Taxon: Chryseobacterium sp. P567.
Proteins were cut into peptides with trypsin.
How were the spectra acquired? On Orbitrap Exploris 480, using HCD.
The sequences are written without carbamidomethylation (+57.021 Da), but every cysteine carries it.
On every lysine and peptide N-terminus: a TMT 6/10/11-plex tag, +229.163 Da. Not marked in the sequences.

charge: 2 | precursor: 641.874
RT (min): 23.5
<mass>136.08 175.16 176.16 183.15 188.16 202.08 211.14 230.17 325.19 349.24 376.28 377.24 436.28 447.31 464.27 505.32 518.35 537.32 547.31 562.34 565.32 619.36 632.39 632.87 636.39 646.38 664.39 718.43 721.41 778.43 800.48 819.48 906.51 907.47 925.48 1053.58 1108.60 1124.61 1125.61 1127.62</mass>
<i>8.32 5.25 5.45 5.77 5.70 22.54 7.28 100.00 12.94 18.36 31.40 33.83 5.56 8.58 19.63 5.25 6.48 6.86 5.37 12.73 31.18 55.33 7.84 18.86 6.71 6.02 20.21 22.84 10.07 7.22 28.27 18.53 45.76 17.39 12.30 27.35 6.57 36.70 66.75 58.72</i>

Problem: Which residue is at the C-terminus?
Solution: K, that is, lysine.

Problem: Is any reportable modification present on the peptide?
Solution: No.

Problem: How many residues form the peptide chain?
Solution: The peptide is 8 residues long.

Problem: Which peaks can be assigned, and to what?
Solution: 376.28 (y1 +K), 505.32 (y2 +E), 562.34 (y3 +G), 619.36 (y4 +G), 718.43 (y5 +V), 819.48 (y6 +T), 906.51 (y7 +S), 377.24 (b1 +F), 464.27 (b2 +S), 565.32 (b3 +T), 664.39 (b4 +V), 721.41 (b5 +G), 778.43 (b6 +G), 907.47 (b7 +E), 547.31 (b3-H2O), 646.38 (b4-H2O), 349.24 (a1), 436.28 (a2), 537.32 (a3), 636.39 (a4), 632.87 (precursor-H2O^2), 230.17 (tag ion)

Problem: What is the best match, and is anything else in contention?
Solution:
- FSTVGGEK (almost certain)

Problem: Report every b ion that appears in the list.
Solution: b1, b2, b3, b4, b5, b6 and b7.